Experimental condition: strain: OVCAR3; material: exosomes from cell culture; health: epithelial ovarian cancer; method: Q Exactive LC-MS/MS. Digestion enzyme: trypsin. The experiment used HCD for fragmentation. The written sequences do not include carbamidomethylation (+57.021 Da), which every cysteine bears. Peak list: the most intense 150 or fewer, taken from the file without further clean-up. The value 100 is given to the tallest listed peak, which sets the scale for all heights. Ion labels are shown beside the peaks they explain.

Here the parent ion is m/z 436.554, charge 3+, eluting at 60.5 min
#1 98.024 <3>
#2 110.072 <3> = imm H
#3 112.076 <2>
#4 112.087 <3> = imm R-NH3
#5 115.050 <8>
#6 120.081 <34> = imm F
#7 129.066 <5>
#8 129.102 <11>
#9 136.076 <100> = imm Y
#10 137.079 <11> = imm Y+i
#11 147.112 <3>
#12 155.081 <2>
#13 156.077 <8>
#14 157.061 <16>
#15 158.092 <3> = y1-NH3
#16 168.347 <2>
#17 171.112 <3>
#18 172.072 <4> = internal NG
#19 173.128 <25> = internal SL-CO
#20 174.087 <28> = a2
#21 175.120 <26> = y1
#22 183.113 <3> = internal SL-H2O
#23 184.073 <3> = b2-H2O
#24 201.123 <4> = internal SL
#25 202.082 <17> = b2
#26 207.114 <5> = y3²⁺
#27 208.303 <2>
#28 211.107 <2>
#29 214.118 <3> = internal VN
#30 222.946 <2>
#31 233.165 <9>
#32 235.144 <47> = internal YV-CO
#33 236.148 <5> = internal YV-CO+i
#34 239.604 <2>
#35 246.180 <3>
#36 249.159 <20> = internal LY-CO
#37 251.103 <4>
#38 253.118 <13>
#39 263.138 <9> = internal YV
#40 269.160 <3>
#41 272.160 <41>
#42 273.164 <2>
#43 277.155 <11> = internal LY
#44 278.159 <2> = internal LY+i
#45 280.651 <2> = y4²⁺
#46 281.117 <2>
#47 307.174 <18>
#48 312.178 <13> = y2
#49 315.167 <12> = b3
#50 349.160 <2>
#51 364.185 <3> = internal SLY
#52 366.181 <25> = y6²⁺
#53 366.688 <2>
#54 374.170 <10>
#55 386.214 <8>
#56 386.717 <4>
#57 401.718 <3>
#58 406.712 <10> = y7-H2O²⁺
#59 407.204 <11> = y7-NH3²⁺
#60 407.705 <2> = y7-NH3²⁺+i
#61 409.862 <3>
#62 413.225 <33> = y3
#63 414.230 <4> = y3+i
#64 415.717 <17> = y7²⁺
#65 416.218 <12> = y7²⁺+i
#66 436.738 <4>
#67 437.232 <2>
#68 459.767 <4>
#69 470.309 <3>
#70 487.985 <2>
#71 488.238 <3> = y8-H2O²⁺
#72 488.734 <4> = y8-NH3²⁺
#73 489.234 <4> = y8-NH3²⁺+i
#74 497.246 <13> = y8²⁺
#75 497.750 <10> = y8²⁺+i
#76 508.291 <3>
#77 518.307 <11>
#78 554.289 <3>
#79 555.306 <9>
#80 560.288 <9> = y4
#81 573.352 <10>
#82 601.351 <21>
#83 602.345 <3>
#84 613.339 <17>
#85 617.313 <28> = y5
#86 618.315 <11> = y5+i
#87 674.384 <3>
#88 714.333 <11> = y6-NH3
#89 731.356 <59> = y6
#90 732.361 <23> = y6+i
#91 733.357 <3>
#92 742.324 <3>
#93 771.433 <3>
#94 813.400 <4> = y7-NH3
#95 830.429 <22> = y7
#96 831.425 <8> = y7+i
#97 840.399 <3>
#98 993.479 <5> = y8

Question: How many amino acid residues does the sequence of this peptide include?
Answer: Its length is 11 residues.

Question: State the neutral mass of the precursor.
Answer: It is 1306.640 Da, since (m/z − 1.00728) × 3 gives that value.

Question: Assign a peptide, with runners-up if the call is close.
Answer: {"NSLYVNGFTHR": "99%"}

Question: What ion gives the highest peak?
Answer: The ion at m/z 136.076 is imm Y, corresponding to the immonium ion of tyrosine.